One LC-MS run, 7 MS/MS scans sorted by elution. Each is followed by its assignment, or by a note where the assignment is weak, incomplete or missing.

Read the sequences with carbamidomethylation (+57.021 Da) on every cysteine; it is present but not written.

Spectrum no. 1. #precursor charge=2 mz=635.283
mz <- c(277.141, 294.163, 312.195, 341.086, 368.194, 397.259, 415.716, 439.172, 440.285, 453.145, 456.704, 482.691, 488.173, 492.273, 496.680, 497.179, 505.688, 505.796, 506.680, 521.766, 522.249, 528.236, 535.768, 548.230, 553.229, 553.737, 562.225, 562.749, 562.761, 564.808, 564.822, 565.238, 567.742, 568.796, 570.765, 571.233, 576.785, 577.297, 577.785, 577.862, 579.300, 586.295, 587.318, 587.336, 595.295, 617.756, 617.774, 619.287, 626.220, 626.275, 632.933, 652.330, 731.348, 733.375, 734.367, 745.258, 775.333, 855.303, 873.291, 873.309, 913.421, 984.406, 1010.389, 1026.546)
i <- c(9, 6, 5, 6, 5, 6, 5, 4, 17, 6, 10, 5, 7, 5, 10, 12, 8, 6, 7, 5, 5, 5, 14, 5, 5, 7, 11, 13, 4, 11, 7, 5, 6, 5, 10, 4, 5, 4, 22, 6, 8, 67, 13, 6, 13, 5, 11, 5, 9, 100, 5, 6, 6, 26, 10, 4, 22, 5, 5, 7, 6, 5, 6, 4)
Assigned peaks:
626.275  prec-H2O++
586.295  prec-H3PO4++
775.333  b6-H3PO4
497.179  b7-NH3++
562.225  b8++
570.765  y8++
456.704  b7-H3PO4++
496.680  b7-H2O++
505.688  b7++
873.309  b6
453.145  b3
1010.389  b7
397.259  y3
984.406  y7
521.766  y8-H3PO4++
855.303  b6-H2O
553.229  b8-H2O++
Candidate sequences:
1) ERS(ph)YQEHLK: confident, 98%

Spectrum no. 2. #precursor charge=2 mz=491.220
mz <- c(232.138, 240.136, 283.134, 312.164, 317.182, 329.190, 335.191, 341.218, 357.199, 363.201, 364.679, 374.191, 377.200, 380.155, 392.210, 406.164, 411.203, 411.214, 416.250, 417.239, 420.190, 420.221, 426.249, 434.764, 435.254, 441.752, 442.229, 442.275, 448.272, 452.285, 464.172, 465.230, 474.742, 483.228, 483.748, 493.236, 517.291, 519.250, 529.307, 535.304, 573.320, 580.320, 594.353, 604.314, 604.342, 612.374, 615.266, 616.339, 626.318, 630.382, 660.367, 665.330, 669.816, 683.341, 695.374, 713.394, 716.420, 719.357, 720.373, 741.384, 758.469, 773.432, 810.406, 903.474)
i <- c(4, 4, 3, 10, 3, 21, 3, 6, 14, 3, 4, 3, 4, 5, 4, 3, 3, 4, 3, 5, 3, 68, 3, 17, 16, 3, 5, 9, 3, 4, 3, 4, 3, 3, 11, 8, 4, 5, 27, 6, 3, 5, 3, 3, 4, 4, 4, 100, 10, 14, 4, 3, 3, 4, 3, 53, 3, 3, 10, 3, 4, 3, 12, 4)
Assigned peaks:
616.339  y6
713.394  y7
529.307  y5
329.190  y3
357.199  y7++
312.164  y3-NH3
442.275  y4
442.229  prec-H3PO4++
232.138  y2
695.374  y7-H2O
Candidate sequences:
1) TS(ph)PSSLPGR: leaning, 80%
2) T(ph)SPSSLPGR: doubtful, 15%
The fragments leave the site open.

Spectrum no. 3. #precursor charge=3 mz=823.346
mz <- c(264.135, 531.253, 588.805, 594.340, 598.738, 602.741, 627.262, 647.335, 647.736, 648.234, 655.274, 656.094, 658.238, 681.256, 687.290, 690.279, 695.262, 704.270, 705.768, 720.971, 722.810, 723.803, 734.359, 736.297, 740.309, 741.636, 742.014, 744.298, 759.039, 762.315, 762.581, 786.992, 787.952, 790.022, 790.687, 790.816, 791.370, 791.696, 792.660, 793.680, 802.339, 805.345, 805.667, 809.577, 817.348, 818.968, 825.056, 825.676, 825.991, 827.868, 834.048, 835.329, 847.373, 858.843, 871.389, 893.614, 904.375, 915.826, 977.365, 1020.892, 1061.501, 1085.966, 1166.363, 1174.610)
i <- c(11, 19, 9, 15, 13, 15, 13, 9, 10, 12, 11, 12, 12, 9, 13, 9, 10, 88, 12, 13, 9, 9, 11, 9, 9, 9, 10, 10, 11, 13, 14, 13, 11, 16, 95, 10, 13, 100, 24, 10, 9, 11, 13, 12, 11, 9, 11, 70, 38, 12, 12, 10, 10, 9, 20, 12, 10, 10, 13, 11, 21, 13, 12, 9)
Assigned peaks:
790.687  prec-H3PO4+++
704.270  b11++
1061.501  y10
531.253  y10++
1085.966  y19-NH3++
598.738  b10-H3PO4++
648.234  b10++ isotope
1166.363  b9
817.348  prec-H2O+++
655.274  b11-H3PO4++
647.736  b10++
695.262  b11-H2O++
744.298  b12-NH3++
1174.610  y11
Candidate sequences:
1) LS(ph)GRS(ph)CSEEKIPEDGSLNTTK: doubtful, 20%
2) LS(ph)GRSCS(ph)EEKIPEDGSLNTTK: doubtful, 20%
3) LSGRS(ph)CS(ph)EEKIPEDGSLNTTK: doubtful, 15%
The fragments leave the site open.

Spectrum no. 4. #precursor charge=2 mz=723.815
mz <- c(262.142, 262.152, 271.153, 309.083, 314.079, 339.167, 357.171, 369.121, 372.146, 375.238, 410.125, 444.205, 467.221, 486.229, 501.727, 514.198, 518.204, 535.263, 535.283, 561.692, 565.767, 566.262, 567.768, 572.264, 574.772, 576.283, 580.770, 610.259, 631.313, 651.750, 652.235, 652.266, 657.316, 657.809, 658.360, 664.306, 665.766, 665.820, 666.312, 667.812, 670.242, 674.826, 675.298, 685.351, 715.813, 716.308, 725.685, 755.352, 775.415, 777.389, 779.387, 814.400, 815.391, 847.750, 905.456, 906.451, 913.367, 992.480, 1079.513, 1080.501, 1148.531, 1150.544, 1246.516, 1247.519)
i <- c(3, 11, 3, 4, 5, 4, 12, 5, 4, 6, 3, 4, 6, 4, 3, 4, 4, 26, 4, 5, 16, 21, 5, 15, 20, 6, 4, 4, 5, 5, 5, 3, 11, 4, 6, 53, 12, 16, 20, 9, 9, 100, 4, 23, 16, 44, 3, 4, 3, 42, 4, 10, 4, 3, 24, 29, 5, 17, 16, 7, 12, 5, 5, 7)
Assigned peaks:
674.826  prec-H3PO4++
664.306  y5
777.389  y6
535.263  y4
905.456  y7
685.351  b7-H3PO4
574.772  y10-H3PO4++
992.480  y8
1079.513  y9
572.264  b6-H3PO4
1148.531  y10-H3PO4
357.171  b4-H3PO4
262.152  y2
814.400  b8-H3PO4
670.242  b6
1247.519  y10 isotope
375.238  y3
1246.516  y10
652.235  b6-H2O
631.313  y11-H3PO4++
444.205  b5-H3PO4
Candidate sequences:
1) SLS(ph)SSQLECLSR: fairly confident, 95%

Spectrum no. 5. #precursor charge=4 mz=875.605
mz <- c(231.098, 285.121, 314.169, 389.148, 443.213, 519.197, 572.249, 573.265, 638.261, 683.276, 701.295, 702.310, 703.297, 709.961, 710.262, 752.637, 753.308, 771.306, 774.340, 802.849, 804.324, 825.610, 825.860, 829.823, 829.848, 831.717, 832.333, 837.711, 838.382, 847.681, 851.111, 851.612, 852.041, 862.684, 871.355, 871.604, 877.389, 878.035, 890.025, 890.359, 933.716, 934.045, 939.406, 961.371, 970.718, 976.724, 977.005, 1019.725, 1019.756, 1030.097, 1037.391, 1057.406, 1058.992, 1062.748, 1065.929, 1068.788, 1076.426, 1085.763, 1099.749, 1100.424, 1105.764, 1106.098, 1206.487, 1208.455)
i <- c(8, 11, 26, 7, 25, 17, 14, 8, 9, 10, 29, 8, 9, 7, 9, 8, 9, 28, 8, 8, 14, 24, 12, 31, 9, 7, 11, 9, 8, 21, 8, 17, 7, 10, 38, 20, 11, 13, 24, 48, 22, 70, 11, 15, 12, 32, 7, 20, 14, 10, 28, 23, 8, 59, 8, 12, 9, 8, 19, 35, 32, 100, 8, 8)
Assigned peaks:
1106.098  y27+++ isotope
934.045  y23+++ isotope
1062.748  y26+++
890.359  y22+++ isotope
871.355  prec-NH3++++
1105.764  y27+++
976.724  y24+++
701.295  b6
1037.391  y8
771.306  y19+++
314.169  b3
443.213  b4
890.025  y22+++
933.716  y23+++
871.604  prec-NH3++++ isotope
1019.725  y25+++
519.197  y8++
961.371  b8
804.324  y20+++
572.249  b5
832.333  b7
939.406  y8-H3PO4
683.276  b6-H2O
851.111  prec-H3PO4++++
389.148  int MEQ
Candidate sequences:
1) ALEEEEMEQVGQAEHLEEEHDPS(ph)PEEQDR: fairly confident, 90%

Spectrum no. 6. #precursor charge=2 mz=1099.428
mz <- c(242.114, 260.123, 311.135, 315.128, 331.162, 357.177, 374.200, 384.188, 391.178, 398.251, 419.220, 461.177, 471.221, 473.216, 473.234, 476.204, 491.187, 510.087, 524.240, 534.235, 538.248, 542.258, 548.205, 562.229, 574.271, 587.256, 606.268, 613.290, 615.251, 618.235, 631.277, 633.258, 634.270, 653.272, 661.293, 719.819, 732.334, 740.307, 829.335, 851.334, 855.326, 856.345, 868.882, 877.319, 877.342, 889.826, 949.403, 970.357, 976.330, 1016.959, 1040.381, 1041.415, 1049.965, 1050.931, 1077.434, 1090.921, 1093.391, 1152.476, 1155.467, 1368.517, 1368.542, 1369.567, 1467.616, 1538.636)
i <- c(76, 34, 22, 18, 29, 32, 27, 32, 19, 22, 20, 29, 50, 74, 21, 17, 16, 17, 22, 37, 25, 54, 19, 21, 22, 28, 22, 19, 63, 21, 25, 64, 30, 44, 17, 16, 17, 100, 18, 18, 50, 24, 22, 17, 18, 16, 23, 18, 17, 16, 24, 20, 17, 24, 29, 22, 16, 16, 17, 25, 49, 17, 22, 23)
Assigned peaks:
740.307  y6
242.114  b3-H2O
633.258  b7
615.251  b7-H2O
855.326  y7
1368.542  y12-H3PO4
653.272  y5
534.235  a6
260.123  b3
384.188  b5-H2O
331.162  b4
538.248  y4
1040.381  y19-NH3++
1538.636  y14-H3PO4
1467.616  y13-H3PO4
1090.921  prec-NH3++
562.229  b6
391.178  y3
970.357  y8
732.334  b8
889.826  y15-H2O++
1152.476  y10-H3PO4
Candidate sequences:
1) TSAAACAVTDLS(ph)DDSDFDEK: leaning, 70%
2) TSAAACAVT(ph)DLSDDSDFDEK: doubtful, 25%
The fragments leave the site open.

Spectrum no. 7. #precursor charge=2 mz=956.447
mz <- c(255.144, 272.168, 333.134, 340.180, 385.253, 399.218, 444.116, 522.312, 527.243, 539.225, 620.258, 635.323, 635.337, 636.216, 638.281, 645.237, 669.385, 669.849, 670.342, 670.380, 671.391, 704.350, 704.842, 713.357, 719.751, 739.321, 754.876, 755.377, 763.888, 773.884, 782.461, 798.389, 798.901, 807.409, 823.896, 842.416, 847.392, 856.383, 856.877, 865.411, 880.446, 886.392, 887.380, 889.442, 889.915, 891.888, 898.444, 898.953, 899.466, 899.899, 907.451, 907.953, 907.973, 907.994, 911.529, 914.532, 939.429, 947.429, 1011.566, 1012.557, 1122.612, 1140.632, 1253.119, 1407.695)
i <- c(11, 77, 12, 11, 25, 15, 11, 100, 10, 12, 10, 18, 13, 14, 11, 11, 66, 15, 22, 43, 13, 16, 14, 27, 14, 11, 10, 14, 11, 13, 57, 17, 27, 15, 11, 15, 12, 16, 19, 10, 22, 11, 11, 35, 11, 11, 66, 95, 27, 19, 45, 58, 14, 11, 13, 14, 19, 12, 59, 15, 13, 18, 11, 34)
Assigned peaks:
522.312  y4
272.168  y2
669.385  y5
1011.566  y8
907.953  prec-H3PO4++ isotope
782.461  y6
907.451  prec-H3PO4++
713.357  y12-H3PO4++
385.253  y3
856.877  y14++ isotope
899.899  y15++
856.383  y14++
669.849  y11-H3PO4++
1122.612  y9-H2O
635.337  y10++
947.429  prec-H2O++
255.144  y2-NH3
763.888  y13-H3PO4++
Candidate sequences:
1) LSSTSS(ph)EETQLFHIPR: leaning, 80%
2) LSSTS(ph)SEETQLFHIPR: doubtful, 15%
The fragments leave the site open.

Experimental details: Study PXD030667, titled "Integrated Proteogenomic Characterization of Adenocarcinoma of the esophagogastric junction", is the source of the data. The sample derives from Homo sapiens. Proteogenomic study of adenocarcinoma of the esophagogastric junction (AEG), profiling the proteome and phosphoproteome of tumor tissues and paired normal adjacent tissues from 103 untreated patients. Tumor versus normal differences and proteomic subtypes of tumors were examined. The peptides result from digestion with trypsin. Note that the instrument was autoflex.